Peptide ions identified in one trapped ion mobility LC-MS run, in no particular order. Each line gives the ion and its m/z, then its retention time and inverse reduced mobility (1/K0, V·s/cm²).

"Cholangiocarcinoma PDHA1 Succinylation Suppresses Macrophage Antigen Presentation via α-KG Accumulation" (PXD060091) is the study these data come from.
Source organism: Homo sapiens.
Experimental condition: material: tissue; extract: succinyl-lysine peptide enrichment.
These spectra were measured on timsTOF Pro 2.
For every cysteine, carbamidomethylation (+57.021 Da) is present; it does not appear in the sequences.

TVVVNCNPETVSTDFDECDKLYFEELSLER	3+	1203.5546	52.6	1.149
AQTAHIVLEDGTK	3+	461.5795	16.1	0.772
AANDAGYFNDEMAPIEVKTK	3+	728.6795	36.9	0.994